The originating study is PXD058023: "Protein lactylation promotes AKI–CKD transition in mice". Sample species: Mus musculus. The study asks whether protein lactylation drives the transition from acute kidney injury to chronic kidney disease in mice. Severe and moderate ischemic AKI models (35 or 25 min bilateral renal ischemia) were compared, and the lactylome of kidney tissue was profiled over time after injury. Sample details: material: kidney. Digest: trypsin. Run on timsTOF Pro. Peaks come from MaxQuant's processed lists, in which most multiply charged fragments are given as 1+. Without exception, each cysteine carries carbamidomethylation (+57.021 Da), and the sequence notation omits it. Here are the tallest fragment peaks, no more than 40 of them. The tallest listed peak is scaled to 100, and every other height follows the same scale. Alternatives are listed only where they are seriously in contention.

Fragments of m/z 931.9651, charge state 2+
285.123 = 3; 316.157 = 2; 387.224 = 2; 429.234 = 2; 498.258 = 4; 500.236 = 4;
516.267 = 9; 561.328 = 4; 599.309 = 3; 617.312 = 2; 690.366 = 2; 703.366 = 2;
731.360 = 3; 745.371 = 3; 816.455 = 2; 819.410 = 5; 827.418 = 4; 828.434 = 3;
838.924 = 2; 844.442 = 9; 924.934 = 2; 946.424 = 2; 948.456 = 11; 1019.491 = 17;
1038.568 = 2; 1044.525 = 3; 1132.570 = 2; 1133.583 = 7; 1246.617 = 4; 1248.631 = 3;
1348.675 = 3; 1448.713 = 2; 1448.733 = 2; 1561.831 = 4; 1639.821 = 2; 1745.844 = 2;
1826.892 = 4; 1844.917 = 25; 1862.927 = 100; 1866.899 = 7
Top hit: VSDLTTNLAEEEEK[+86.0368]AK 90%
Error: -0.0 ppm; Matched intensity: 69%; Bond coverage: 10 of 15; From protein: Myosin-11 (Myh11, O08638); Order taken from the database: V1-S2, D3-L4, E13-K16
Interpreted peaks:
561.328	y4
690.366	y5
819.410	y6
948.456	y7
1019.491	y8
1132.570	y9
1246.617	y10
1448.713	y12
838.924	y14²⁺
516.267	b5
617.312	b6
731.360	b7
844.442	b8
1044.525	b10
1745.844	y15-H2O
498.258	b5-H2O
599.309	b6-H2O
827.418	b8-NH3
703.366	a7
1862.927	precursor